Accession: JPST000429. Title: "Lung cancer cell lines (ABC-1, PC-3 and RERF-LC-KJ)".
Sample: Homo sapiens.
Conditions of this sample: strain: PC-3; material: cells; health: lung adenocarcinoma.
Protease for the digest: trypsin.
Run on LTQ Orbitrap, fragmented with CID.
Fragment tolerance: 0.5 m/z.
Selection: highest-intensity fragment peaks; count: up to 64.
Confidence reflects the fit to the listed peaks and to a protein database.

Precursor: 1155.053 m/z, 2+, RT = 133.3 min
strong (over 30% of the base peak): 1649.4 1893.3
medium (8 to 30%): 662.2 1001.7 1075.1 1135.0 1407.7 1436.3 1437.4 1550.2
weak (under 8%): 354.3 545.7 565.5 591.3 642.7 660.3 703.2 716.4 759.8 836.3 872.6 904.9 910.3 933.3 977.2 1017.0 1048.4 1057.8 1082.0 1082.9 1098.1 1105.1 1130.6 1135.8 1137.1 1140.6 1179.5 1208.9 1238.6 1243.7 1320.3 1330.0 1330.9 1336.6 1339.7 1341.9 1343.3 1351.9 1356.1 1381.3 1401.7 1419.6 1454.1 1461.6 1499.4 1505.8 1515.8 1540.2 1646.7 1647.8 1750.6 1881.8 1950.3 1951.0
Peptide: [Carbamyl]-ATFLDAWEAMEELVDEGLVK
Match probability: 0.90
Close rivals: none close
Explained intensity: 38%
Backbone bonds with an ion: 9 of 19
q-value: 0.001
Organism: Homo sapiens
Peaks accounted for:
591.3,b5
660.3,y6
662.2,b6
872.6,y8
1001.7,y9
1048.4,b9
1098.1,y19²⁺
1130.6,y10
1179.5,b10
1243.7,y11-H2O
1419.6,b12-H2O
1437.4,b12
1461.6,y13
1649.4,b14